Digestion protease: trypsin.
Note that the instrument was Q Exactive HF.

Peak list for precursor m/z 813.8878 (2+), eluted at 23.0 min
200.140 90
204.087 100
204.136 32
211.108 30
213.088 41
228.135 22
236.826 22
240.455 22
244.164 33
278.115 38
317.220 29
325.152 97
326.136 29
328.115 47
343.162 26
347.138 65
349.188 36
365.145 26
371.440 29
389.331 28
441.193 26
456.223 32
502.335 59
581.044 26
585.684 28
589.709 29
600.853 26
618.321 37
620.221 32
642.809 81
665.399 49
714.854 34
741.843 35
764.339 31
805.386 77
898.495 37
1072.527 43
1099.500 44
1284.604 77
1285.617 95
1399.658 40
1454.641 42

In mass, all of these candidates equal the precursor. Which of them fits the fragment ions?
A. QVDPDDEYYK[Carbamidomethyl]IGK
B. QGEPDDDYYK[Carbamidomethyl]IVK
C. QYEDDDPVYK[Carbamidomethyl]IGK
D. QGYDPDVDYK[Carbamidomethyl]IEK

It's A: QVDPDDEYYK[Carbamidomethyl]IGK.

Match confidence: 90%
Annotated peaks:
325.152 → b(3)-H2O
1285.617 → y(10) M+1
200.140 → a(2)
642.809 → y(10)(2+)
805.386 → precursor-NH3(2+)
1284.604 → y(10)
502.335 → y(4)
665.399 → y(5)
328.115 → internal DPD
1072.527 → y(8)
213.088 → internal DP
1399.658 → y(11)
349.188 → internal YK[Carbamidomethyl]
204.136 → y(2)
620.221 → internal PDDEY
211.108 → b(2)-NH3
317.220 → y(3)
326.136 → b(3)-NH3
343.162 → b(3)
228.135 → b(2)